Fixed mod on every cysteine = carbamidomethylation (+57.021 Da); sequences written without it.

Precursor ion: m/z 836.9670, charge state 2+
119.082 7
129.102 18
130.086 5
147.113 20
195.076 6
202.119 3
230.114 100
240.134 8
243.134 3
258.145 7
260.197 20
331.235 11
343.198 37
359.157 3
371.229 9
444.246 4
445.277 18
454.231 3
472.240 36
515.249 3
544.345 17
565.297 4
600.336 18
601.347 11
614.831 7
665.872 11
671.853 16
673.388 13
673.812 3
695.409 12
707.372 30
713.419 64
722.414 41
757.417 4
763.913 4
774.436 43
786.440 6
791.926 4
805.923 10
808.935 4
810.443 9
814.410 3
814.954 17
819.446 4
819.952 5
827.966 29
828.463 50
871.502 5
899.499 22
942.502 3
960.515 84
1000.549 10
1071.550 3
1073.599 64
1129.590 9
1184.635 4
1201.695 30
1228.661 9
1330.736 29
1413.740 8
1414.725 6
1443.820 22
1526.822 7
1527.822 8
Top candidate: TQIEKLWTEVNALK
Certainty: 0.99
Mods: none
Molecular formula: C76H125N19O23
Error: -0.1 ppm
Bond coverage: 13 of 13
Ions assigned: b2 at 230.114, y8 at 960.515, y9 at 1073.599, b6 at 713.419, parent-H2O²⁺ 13C at 828.463, y7 at 774.436, y12²⁺ at 722.414, b3 at 343.198, b4 at 472.240, b12²⁺ at 707.372, y10 at 1201.695, y11 at 1330.736, parent-H2O²⁺ at 827.966, b7 at 899.499, y12 at 1443.820, y1 at 147.113, y2 at 260.197, b5 at 600.336, y4 at 445.277, y1-H2O at 129.102, y5 at 544.345, b11²⁺ at 671.853, y6 at 673.388, b6-H2O at 695.409, y10²⁺ at 601.347, y11²⁺ at 665.872, y3 at 331.235, b8 at 1000.549, b10 at 1228.661, internal-IEK at 371.229, b9 at 1129.590, internal-EK-H2O at 240.134, b12 at 1413.740, b13 13C at 1527.822, b13 at 1526.822, internal-EK at 258.145, b10²⁺ at 614.831, y13²⁺ at 786.440, y1-NH3 at 130.086, a7 at 871.502, a4 at 444.246, b13²⁺ at 763.913, b9²⁺ at 565.297, b4-H2O at 454.231, internal-IE at 243.134, a2 at 202.119, y8-H2O at 942.502

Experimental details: The sample: run type: standard. Fragmentation | HCD. Material: synthetic peptides.